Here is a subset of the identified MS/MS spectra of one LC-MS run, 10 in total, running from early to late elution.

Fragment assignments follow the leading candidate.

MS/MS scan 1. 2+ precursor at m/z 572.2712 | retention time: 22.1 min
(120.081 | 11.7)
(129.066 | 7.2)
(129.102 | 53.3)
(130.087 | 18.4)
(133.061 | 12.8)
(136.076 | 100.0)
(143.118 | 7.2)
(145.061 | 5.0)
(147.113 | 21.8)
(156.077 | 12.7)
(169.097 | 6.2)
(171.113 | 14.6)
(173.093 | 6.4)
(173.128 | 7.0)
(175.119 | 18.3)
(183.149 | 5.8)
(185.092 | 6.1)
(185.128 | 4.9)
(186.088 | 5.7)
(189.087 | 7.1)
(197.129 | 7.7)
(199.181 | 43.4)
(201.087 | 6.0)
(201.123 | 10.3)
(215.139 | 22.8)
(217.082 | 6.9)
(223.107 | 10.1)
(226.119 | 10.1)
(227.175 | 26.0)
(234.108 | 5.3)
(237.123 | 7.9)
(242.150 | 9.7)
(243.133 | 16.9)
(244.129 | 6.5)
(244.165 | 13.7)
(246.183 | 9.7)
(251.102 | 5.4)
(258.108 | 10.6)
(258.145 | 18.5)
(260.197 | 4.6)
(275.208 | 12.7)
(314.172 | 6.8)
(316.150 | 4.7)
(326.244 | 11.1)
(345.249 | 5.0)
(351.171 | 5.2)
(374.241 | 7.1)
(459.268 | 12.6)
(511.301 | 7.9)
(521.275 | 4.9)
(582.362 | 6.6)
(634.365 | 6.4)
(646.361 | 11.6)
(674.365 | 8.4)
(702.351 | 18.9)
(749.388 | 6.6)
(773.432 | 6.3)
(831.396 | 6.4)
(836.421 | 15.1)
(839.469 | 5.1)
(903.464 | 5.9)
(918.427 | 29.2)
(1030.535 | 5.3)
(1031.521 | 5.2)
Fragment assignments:
| m/z | ion |
|---|---|
| 147.113 | y1 |
| 275.208 | y2 |
| 521.275 | y4 |
| 634.365 | y5 |
| 749.388 | y6 |
| 836.421 | y7 |
| 145.061 | b2 |
| 129.102 | y1-H2O |
| 130.087 | y1-NH3 |
| 316.150 | int. SDL |
| 136.076 | immonium Y |
Best hit: GSYSDLMDKK
Probability correct: 99%
Matched intensity: 31%; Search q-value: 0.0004

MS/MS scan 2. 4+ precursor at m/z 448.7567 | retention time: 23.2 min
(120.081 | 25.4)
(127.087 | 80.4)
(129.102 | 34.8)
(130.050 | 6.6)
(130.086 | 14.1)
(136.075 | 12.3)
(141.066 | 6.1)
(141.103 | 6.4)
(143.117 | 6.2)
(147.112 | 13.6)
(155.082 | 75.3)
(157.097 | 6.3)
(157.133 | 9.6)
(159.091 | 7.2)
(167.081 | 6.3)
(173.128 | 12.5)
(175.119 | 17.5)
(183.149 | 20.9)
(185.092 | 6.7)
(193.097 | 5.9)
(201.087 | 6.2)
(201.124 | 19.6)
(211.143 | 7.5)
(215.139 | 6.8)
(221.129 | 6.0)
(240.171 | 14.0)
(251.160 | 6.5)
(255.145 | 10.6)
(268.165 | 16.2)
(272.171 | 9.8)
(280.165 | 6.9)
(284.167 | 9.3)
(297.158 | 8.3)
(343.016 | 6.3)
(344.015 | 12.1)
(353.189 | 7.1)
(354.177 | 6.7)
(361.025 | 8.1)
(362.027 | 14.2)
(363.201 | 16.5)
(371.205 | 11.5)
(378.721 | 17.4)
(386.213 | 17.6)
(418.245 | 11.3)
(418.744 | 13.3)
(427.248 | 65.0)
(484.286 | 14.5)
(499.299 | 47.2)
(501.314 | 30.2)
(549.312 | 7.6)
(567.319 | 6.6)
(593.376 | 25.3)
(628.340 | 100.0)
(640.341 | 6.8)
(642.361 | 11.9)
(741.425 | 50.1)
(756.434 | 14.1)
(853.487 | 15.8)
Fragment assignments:
| m/z | ion |
|---|---|
| 147.112 | y1 |
| 501.314 | y4 |
| 251.160 | y4 2+ |
| 756.434 | y7 |
| 378.721 | y7 2+ |
| 853.487 | y8 |
| 427.248 | y8 2+ |
| 371.205 | b4 |
| 484.286 | b5 |
| 642.361 | b7 |
| 567.319 | b12 2+ |
| 129.102 | y1-H2O |
| 130.086 | y1-NH3 |
| 418.245 | y8-H2O 2+ |
| 297.158 | b3-NH3 |
| 353.189 | b4-H2O |
| 354.177 | b4-NH3 |
| 284.167 | b6-H2O 2+ |
Best hit: KGQGLTGPSLPPGTPTRK
Probability correct: 90%
Matched intensity: 29%; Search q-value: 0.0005

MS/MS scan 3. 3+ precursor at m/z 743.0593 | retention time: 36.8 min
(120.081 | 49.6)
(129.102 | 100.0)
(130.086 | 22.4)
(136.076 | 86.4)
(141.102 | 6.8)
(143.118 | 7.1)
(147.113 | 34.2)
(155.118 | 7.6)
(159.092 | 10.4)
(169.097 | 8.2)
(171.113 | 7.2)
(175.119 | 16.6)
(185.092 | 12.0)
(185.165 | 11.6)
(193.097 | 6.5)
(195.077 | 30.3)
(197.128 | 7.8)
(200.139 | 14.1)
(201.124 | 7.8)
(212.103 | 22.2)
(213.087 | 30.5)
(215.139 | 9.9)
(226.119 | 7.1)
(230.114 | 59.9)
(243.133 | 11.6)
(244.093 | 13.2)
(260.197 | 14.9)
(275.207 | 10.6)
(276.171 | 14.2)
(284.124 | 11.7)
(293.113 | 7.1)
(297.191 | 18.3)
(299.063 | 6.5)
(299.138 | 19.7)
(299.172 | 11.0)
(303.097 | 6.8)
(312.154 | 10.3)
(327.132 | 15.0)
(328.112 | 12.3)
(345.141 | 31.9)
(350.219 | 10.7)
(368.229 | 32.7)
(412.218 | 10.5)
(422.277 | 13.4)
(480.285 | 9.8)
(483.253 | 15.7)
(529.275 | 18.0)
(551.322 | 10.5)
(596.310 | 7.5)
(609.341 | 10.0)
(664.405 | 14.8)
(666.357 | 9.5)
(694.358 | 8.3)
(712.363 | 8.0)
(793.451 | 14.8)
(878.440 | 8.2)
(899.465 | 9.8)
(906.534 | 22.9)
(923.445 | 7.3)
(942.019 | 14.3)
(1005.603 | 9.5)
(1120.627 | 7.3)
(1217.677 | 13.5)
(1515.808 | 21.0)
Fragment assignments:
| m/z | ion |
|---|---|
| 147.113 | y1 |
| 275.207 | y2 |
| 422.277 | y3 |
| 551.322 | y4 |
| 664.405 | y5 |
| 793.451 | y6 |
| 906.534 | y7 |
| 1005.603 | y8 |
| 1120.627 | y9 |
| 1217.677 | y10 |
| 609.341 | y10 2+ |
| 1515.808 | y13 |
| 942.019 | y17 2+ |
| 230.114 | b2 |
| 345.141 | b3 |
| 712.363 | b7 |
| 129.102 | y1-H2O |
| 130.086 | y1-NH3 |
| 212.103 | b2-H2O |
| 213.087 | b2-NH3 |
| 327.132 | b3-H2O |
| 328.112 | b3-NH3 |
| 694.358 | b7-H2O |
| 141.102 | int. PA-CO |
| 169.097 | int. PA |
| 185.092 | int. SP |
| 200.139 | int. AK |
| 215.139 | int. LE-CO |
| 243.133 | int. LE |
| 244.093 | int. QD |
| 276.171 | int. FK |
| 284.124 | int. DPA |
| 297.191 | int. PAK |
| 299.138 | int. PNS |
| 312.154 | int. PDV |
| 368.229 | int. PAKA |
| 412.218 | int. DPAK |
| 120.081 | immonium F |
Best hit: TQDPAKAPNSPDVLEIEFKK
Probability correct: 99%
Matched intensity: 68%; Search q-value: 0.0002

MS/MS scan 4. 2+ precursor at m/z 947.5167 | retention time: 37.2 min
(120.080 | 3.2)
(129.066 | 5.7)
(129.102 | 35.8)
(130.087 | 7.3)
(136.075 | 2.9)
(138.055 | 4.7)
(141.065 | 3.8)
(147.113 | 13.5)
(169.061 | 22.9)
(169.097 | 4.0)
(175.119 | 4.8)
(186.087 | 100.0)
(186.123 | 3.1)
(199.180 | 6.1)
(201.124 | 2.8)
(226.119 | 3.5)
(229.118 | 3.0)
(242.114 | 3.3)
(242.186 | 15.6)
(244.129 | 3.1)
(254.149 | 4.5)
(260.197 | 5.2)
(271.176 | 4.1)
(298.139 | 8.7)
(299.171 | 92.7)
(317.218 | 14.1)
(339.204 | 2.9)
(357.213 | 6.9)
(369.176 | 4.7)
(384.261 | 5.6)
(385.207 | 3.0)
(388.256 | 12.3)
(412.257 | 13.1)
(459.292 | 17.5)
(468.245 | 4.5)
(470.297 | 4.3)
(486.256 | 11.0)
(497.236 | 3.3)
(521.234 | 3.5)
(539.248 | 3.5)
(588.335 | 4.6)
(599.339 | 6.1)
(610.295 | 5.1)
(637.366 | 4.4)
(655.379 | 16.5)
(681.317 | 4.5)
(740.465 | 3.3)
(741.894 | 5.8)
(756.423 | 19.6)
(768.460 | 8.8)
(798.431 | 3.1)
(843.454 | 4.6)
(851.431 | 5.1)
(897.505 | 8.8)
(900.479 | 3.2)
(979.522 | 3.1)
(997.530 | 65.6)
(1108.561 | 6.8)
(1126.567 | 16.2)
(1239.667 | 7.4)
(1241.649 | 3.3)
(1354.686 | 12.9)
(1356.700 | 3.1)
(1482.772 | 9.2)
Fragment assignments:
| m/z | ion |
|---|---|
| 147.113 | y1 |
| 260.197 | y2 |
| 317.218 | y3 |
| 388.256 | y4 |
| 459.292 | y5 |
| 588.335 | y6 |
| 756.423 | y8 |
| 843.454 | y9 |
| 900.479 | y10 |
| 997.530 | y11 |
| 1126.567 | y12 |
| 1239.667 | y13 |
| 1354.686 | y14 |
| 1482.772 | y15 |
| 741.894 | y15 2+ |
| 798.431 | y16 2+ |
| 186.087 | b2 |
| 299.171 | b3 |
| 412.257 | b4 |
| 655.379 | b6 |
| 768.460 | b7 |
| 897.505 | b8 |
| 129.102 | y1-H2O |
| 130.087 | y1-NH3 |
| 242.186 | y2-H2O |
| 979.522 | y11-H2O |
| 1108.561 | y12-H2O |
| 169.061 | b2-NH3 |
| 637.366 | b6-H2O |
| 271.176 | a3 |
| 384.261 | a4 |
| 740.465 | a7 |
| 129.066 | int. AG |
| 169.097 | int. PA |
| 201.124 | int. DI-CO |
| 229.118 | int. DI |
| 242.114 | int. PGS |
| 244.129 | int. KD |
| 298.139 | int. PAE |
| 357.213 | int. IKD |
| 369.176 | int. PAEA |
| 470.297 | int. IIKD |
| 486.256 | int. KDIE |
| 497.236 | int. PAEAAG |
| 539.248 | int. PGSPAE |
Best hit: GQIIKDIEPGSPAEAAGLK
Probability correct: 99%
Matched intensity: 89%; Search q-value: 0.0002

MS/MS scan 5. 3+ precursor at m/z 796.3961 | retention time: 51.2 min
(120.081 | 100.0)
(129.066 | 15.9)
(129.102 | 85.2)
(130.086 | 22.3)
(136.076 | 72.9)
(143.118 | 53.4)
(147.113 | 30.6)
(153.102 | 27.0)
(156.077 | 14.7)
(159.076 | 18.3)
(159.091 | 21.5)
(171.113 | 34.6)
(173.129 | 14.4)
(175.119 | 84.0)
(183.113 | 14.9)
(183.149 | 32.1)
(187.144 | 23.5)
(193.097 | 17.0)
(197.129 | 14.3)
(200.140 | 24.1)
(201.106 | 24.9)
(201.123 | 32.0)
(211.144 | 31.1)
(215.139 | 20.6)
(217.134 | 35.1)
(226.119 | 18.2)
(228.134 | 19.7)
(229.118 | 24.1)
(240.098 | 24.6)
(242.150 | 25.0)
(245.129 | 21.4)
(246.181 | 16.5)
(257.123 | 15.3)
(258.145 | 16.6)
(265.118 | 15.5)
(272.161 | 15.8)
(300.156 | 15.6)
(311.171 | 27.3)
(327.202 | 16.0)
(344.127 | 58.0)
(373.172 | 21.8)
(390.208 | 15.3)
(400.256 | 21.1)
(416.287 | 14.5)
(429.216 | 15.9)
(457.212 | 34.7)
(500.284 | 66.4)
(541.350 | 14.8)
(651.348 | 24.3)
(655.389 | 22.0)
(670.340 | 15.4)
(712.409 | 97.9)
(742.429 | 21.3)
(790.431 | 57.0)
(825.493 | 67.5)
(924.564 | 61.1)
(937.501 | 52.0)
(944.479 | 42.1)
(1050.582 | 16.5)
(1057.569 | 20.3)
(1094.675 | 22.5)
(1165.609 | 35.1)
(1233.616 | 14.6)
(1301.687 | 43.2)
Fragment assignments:
| m/z | ion |
|---|---|
| 175.119 | y1 |
| 500.284 | y4 |
| 742.429 | y6 |
| 944.479 | y8 |
| 1057.569 | y9 |
| 1301.687 | y11 |
| 651.348 | y11 2+ |
| 211.144 | b2 |
| 457.212 | b4 |
| 183.149 | a2 |
| 429.216 | a4 |
| 344.127 | int. PMD |
| 120.081 | immonium F |
Best hit: IPMDIMEQQPFLSDNKPLDR
Probability correct: 90%
Matched intensity: 29%; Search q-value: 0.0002

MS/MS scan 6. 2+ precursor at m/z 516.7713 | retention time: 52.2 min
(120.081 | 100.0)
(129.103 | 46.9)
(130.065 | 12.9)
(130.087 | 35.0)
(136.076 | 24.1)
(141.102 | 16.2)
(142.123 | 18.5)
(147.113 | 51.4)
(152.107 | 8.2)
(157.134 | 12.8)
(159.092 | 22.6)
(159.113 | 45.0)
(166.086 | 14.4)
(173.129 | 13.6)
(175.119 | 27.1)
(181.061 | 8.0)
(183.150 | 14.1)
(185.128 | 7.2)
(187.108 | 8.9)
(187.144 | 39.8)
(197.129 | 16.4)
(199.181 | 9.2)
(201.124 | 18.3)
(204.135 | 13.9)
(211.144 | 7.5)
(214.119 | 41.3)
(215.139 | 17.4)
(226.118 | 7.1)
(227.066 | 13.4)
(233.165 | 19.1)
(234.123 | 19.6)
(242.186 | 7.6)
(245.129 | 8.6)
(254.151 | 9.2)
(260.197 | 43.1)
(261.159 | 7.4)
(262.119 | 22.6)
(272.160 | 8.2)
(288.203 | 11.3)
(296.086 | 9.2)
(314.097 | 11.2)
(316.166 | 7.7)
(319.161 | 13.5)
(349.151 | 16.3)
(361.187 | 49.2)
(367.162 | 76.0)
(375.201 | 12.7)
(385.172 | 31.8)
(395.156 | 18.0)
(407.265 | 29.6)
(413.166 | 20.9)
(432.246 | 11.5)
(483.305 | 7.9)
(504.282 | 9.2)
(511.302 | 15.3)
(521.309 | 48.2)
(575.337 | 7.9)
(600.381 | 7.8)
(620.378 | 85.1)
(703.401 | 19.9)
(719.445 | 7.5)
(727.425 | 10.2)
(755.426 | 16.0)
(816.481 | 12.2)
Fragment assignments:
| m/z | ion |
|---|---|
| 147.113 | y1 |
| 260.197 | y2 |
| 407.265 | y3 |
| 521.309 | y4 |
| 261.159 | y4 2+ |
| 620.378 | y5 |
| 719.445 | y6 |
| 227.066 | b2 |
| 314.097 | b3 |
| 413.166 | b4 |
| 129.103 | y1-H2O |
| 130.087 | y1-NH3 |
| 242.186 | y2-H2O |
| 504.282 | y4-NH3 |
| 296.086 | b3-H2O |
| 395.156 | b4-H2O |
| 385.172 | a4 |
| 361.187 | int. VNF |
| 375.201 | int. NFL |
| 120.081 | immonium F |
Best hit: [Gln->pyro-Glu]-QDSVVNFLK
Probability correct: 99%
Matched intensity: 46%; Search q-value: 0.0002

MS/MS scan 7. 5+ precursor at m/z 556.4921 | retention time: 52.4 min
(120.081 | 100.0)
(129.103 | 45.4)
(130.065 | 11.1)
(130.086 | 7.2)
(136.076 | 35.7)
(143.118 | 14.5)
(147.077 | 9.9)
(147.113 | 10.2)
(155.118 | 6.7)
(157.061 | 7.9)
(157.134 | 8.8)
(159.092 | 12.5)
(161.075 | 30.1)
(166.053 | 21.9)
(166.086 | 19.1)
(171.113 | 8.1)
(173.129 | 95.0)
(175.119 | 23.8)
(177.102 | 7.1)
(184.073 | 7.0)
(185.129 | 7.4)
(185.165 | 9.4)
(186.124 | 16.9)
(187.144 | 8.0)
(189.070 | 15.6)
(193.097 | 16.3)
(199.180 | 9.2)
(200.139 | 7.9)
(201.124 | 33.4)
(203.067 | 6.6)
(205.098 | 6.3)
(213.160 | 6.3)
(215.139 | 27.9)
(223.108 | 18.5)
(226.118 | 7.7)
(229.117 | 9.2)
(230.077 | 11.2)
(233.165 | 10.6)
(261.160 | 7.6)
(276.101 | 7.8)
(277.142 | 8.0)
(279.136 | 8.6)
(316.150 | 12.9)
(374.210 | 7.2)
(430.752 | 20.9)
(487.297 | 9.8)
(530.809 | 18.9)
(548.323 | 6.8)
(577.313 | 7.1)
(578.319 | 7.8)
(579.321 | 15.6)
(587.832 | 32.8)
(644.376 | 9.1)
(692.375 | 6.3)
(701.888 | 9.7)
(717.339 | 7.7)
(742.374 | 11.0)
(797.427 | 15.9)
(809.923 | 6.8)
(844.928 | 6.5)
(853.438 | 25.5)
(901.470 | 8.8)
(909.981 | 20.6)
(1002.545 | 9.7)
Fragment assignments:
| m/z | ion |
|---|---|
| 175.119 | y1 |
| 374.210 | y6 2+ |
| 430.752 | y7 2+ |
| 487.297 | y8 2+ |
| 530.809 | y9 2+ |
| 587.832 | y10 2+ |
| 644.376 | y11 2+ |
| 701.888 | y12 2+ |
| 809.923 | y14 2+ |
| 853.438 | y15 2+ |
| 909.981 | y16 2+ |
| 1002.545 | y18 2+ |
| 692.375 | y19 3+ |
| 797.427 | y22 3+ |
| 189.070 | b2 |
| 276.101 | b3 |
| 579.321 | y10-NH3 2+ |
| 844.928 | y15-NH3 2+ |
| 901.470 | y16-NH3 2+ |
| 161.075 | a2 |
| 316.150 | int. ISD |
Best hit: GMSISDLAGKLSTDDLNSLIAHAHRR
Probability correct: 99%
Matched intensity: 31%; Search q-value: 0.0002

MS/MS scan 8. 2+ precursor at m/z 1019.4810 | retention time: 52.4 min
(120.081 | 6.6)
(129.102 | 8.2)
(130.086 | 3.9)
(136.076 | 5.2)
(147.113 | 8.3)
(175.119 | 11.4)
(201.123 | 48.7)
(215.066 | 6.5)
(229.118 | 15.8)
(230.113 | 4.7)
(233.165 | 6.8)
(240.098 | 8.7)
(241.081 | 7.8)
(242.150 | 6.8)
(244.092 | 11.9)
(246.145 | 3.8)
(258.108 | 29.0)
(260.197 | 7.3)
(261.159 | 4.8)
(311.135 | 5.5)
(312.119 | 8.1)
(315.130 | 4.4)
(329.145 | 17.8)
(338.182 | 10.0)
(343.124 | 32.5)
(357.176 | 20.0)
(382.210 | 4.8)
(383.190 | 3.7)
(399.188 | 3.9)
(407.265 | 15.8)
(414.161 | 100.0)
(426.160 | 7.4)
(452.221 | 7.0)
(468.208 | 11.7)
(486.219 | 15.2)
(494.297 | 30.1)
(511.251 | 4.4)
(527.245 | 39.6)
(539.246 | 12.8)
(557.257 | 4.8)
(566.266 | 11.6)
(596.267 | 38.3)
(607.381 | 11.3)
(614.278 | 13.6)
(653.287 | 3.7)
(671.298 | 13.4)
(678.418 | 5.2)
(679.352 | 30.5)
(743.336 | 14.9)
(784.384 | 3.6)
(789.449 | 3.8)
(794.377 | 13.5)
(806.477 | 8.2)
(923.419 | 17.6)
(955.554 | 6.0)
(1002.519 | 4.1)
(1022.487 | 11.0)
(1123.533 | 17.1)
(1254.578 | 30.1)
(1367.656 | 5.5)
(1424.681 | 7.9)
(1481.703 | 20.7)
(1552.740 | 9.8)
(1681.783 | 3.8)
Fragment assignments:
| m/z | ion |
|---|---|
| 175.119 | y1 |
| 338.182 | y2 |
| 452.221 | y3 |
| 566.266 | y4 |
| 679.352 | y5 |
| 794.377 | y6 |
| 923.419 | y7 |
| 1022.487 | y8 |
| 1123.533 | y9 |
| 1254.578 | y10 |
| 1367.656 | y11 |
| 1424.681 | y12 |
| 1481.703 | y13 |
| 1552.740 | y14 |
| 1681.783 | y15 |
| 229.118 | b2 |
| 357.176 | b3 |
| 486.219 | b4 |
| 557.257 | b5 |
| 614.278 | b6 |
| 671.298 | b7 |
| 784.384 | b8 |
| 468.208 | b4-H2O |
| 539.246 | b5-H2O |
| 596.267 | b6-H2O |
| 653.287 | b7-H2O |
| 201.123 | a2 |
| 230.113 | int. QE-CO |
| 240.098 | int. QE-H2O |
| 242.150 | int. IQ |
| 258.108 | int. QE |
| 311.135 | int. QEA-H2O |
| 315.130 | int. EAGG |
| 329.145 | int. QEA |
| 136.076 | immonium Y |
Best hit: DIQEAGGIMTVEDLNNYR
Probability correct: 99%
Matched intensity: 56%; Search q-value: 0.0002

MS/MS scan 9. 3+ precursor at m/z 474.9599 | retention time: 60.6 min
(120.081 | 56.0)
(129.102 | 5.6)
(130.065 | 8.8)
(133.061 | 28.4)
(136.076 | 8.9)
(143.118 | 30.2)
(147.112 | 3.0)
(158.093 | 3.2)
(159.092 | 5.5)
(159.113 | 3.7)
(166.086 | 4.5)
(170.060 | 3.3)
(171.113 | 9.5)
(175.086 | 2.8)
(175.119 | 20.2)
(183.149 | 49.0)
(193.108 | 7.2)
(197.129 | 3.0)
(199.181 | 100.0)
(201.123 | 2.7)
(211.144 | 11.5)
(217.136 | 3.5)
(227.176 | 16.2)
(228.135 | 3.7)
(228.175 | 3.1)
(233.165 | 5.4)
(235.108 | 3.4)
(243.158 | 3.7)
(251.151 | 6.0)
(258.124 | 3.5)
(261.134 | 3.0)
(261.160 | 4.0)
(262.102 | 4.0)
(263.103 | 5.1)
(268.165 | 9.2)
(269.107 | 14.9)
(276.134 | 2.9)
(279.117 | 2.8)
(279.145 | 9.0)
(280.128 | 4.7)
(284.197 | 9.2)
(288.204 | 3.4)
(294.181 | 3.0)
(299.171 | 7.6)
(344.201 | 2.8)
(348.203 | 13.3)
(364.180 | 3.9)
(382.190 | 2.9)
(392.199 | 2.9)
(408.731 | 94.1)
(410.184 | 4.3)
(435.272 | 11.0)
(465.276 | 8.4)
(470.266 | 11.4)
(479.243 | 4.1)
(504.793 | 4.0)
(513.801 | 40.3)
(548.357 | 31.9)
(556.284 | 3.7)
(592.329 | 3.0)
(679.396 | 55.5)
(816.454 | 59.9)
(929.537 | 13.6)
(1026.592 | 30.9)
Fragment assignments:
| m/z | ion |
|---|---|
| 175.119 | y1 |
| 288.204 | y2 |
| 435.272 | y3 |
| 548.357 | y4 |
| 679.396 | y5 |
| 816.454 | y6 |
| 408.731 | y6 2+ |
| 929.537 | y7 |
| 465.276 | y7 2+ |
| 1026.592 | y8 |
| 513.801 | y8 2+ |
| 227.176 | b2 |
| 284.197 | b3 |
| 158.093 | y1-NH3 |
| 199.181 | a2 |
| 143.118 | int. IG-CO |
| 171.113 | int. IG |
| 183.149 | int. LP-CO |
| 211.144 | int. LP |
| 233.165 | int. LF-CO |
| 251.151 | int. IH |
| 261.160 | int. LF |
| 268.165 | int. GLP |
| 269.107 | int. HM |
| 348.203 | int. PIH |
| 382.190 | int. IHM |
| 392.199 | int. MLF |
| 479.243 | int. PIHM |
| 592.329 | int. PIHML |
| 120.081 | immonium F |
Best hit: LIGLPIHMLFLR
Probability correct: 99%
Matched intensity: 80%; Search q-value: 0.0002

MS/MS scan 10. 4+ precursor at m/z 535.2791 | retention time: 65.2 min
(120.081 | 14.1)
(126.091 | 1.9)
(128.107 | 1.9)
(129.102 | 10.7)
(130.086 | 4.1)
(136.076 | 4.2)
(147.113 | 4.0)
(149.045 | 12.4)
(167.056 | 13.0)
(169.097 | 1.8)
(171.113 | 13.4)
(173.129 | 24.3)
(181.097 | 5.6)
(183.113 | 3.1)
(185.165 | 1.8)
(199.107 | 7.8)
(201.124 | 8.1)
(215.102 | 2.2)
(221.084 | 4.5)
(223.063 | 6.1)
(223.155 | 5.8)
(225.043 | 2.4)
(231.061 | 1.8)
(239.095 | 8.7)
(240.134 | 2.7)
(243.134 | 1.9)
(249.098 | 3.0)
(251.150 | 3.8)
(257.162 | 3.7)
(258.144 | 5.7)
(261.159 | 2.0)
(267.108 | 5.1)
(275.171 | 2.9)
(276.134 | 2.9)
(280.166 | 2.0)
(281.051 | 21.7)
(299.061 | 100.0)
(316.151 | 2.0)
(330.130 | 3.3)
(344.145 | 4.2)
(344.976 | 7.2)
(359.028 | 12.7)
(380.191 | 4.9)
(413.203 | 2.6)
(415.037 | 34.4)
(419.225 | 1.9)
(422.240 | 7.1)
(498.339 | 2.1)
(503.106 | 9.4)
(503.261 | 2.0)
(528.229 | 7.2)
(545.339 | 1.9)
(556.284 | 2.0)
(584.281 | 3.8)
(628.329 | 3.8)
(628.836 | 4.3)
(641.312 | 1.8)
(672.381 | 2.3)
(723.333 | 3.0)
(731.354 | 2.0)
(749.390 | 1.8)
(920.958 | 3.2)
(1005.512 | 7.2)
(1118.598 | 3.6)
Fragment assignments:
| m/z | ion |
|---|---|
| 147.113 | y1 |
| 275.171 | y2 |
| 422.240 | y3 |
| 672.381 | y5 |
| 1005.512 | y8 |
| 503.261 | y8 2+ |
| 1118.598 | y9 |
| 628.329 | y10 2+ |
| 419.225 | y10 3+ |
| 749.390 | y12 2+ |
| 920.958 | y15 2+ |
| 199.107 | b2 |
| 413.203 | b4 |
| 528.229 | b5 |
| 641.312 | b6 |
| 129.102 | y1-H2O |
| 130.086 | y1-NH3 |
| 257.162 | y2-H2O |
| 258.144 | y2-NH3 |
| 181.097 | b2-H2O |
| 280.166 | b3-H2O |
| 171.113 | a2 |
| 316.151 | int. TVD |
| 330.130 | int. VDD |
| 344.145 | int. DDI |
| 380.191 | int. LEH |
| 120.081 | immonium F |
| 628.836 | y10 2+ isotope |
Best hit: PTVDDILEHIGEFHLFQK
Probability correct: 99%
Matched intensity: 30%; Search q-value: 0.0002

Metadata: Species sampled: Mus musculus. Conditions of this sample: material: kidney mitochondrial membranes; genotype: wild type; health: healthy; time: age 4-5 weeks. Proteolytic enzyme: trypsin. Instrument used: Q Exactive HF. Fragmentation used: HCD.